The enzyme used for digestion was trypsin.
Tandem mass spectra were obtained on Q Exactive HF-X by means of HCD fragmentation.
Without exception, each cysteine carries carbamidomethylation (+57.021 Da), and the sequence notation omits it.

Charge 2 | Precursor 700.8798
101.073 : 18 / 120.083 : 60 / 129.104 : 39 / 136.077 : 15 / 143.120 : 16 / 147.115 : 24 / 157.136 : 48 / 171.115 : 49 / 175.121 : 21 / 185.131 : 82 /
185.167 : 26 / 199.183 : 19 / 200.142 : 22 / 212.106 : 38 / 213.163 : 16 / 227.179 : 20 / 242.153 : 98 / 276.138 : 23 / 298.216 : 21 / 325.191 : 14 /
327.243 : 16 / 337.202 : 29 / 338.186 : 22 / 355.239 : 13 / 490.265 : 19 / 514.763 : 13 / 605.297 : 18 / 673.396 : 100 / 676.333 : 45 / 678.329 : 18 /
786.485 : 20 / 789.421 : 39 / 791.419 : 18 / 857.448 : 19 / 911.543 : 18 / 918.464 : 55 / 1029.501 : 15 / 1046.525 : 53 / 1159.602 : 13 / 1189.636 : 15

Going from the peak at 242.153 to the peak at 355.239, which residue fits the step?
The difference is 113.086, which corresponds to leucine or isoleucine (L/I), residue mass 113.084.

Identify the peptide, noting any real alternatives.
VAALQEIADTVDR
Confidence: high
Next best: n/a

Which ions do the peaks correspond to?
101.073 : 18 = Imm-Q / 120.083 : 60 = ? / 129.104 : 39 = ? / 136.077 : 15 = ? / 143.120 : 16 = a(2) / 147.115 : 24 = ? / 157.136 : 48 = ? / 171.115 : 49 = b(2) / 175.121 : 21 = y(1) / 185.131 : 82 = ? /
185.167 : 26 = ? / 199.183 : 19 = ? / 200.142 : 22 = ? / 212.106 : 38 = ? / 213.163 : 16 = ? / 227.179 : 20 = ? / 242.153 : 98 = b(3) / 276.138 : 23 = ? / 298.216 : 21 = ? / 325.191 : 14 = ? /
327.243 : 16 = a(4) / 337.202 : 29 = ? / 338.186 : 22 = ? / 355.239 : 13 = b(4) / 490.265 : 19 = y(4) / 514.763 : 13 = y(9)-H2O^2 / 605.297 : 18 = y(5) / 673.396 : 100 = ? / 676.333 : 45 = y(6) / 678.329 : 18 = ? /
786.485 : 20 = ? / 789.421 : 39 = y(7) / 791.419 : 18 = ? / 857.448 : 19 = ? / 911.543 : 18 = ? / 918.464 : 55 = y(8) / 1029.501 : 15 = y(9)-NH3 / 1046.525 : 53 = y(9) / 1159.602 : 13 = y(10) / 1189.636 : 15 = ?